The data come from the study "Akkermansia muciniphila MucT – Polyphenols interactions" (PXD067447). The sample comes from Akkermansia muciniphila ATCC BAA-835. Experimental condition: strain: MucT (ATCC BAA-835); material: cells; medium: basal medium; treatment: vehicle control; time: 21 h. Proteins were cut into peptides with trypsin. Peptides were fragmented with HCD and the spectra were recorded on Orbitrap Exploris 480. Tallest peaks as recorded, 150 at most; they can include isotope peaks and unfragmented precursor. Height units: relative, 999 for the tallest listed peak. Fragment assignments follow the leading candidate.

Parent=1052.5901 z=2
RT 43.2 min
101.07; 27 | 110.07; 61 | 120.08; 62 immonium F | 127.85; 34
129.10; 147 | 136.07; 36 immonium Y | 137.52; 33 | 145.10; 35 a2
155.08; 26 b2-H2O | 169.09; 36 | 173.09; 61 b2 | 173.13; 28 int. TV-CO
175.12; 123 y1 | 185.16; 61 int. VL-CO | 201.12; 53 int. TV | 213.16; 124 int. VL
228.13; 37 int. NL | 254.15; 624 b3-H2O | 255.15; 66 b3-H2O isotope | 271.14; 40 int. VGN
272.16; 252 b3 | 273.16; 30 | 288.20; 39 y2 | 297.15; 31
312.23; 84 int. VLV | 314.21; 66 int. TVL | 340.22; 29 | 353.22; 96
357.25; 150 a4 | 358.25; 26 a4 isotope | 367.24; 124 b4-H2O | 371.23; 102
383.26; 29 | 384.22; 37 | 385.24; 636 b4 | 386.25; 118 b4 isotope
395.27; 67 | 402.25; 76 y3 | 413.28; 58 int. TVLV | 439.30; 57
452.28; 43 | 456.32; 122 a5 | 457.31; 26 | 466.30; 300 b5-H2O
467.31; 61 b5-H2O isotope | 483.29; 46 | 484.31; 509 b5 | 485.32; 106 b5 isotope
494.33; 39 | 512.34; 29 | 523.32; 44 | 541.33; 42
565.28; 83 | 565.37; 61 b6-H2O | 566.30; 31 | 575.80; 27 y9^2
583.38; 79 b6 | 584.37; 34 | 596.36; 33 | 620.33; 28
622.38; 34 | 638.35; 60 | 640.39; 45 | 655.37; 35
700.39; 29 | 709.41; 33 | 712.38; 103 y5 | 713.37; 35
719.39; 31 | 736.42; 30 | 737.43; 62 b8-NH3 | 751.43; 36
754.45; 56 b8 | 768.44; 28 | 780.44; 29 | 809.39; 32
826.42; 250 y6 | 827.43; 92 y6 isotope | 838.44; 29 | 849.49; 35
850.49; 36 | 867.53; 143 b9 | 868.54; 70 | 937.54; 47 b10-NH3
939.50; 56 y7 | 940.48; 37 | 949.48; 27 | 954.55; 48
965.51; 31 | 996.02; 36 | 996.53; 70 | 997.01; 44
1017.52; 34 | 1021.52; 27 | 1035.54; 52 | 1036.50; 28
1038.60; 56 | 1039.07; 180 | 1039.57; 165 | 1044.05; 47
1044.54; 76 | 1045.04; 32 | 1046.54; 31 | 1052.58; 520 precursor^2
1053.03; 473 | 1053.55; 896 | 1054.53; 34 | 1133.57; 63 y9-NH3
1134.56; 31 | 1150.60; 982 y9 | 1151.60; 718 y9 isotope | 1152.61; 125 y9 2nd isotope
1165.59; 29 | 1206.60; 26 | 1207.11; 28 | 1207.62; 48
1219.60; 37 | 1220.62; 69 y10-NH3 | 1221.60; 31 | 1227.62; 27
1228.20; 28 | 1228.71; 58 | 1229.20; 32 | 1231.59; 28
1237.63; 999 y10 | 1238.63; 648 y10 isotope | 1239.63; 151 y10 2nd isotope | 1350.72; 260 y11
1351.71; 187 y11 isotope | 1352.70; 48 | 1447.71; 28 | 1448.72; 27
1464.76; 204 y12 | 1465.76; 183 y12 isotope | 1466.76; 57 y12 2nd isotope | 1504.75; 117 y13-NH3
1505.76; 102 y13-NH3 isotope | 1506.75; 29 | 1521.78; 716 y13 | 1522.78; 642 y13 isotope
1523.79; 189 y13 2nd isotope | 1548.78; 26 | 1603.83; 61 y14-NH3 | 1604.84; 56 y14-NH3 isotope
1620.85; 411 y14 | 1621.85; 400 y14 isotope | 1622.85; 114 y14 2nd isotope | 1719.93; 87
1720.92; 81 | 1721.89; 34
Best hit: ATVLVVGNLSPNINFYNLR
Estimated confidence: probable, 90%
Mods: none
Error: +8.5 ppm
Bond coverage: 15 of 18
Protein match: Alpha amylase catalytic region (Amuc_1637, B2UM13)
Residues: 496-514
Protein's organism: Akkermansia muciniphila
Order not shown by the fragments: A1-T2, P11-N12, F15-Y16